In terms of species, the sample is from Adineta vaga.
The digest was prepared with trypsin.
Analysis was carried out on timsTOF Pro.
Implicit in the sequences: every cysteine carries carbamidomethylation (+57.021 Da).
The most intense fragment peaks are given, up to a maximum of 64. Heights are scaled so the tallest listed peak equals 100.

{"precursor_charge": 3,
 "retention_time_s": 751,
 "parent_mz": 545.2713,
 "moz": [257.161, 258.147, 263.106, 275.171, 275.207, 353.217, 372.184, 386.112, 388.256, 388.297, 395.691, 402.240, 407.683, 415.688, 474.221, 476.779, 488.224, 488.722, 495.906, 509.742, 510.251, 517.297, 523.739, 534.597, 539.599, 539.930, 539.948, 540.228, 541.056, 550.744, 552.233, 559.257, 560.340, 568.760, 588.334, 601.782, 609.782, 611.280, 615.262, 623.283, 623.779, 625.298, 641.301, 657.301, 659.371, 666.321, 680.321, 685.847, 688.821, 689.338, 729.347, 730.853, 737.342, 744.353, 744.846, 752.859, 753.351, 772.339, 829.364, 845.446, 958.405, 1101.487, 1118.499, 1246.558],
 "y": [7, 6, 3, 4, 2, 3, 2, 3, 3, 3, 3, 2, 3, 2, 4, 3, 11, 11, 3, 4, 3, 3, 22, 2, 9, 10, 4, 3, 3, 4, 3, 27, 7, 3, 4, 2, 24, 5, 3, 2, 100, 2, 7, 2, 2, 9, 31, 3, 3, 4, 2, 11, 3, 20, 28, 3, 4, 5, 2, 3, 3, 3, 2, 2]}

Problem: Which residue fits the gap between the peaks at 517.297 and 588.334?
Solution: The separation is 71.037, consistent with alanine (A) at residue mass 71.037.

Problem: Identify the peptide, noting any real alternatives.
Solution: {"RREESMGEAAELQK": "firm, 99%"}

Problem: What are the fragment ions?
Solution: b_11^2+ (623.78); b_12^2+ (680.32); b_10^2+ (559.26); b_9^2+ (523.74); b_13^2+ (744.35); b_8^2+ isotope (488.72); b_8^2+ (488.22); parent-NH3^3+ isotope (539.93); parent-NH3^3+ (539.60); y_2-H2O (257.16); b_5-NH3 (641.30); y_2-NH3 (258.15); b_6-NH3 (772.34); y_2 (275.17); b_10-NH3^2+ (550.74); y_5 (588.33); b_8-NH3 (958.41); y_3 (388.26); y_8 (845.45); y_4 (517.30); b_11-NH3^2+ (615.26); b_11 (1246.56); y_6 (659.37); b_7-NH3 (829.36)

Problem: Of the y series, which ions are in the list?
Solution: y2, y3, y4, y5, y6 and y8.

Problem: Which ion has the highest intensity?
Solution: Peak at m/z 623.779, assigned b_11^2+: the first 11 residues (RREESMGEAAE), charge 2+.

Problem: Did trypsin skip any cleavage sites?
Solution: 2 missed: after R1 and R2.

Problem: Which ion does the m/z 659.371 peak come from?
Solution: The peak at m/z 659.371 comes from y_6, that is, the last 6 residues (AAELQK), charge 1+.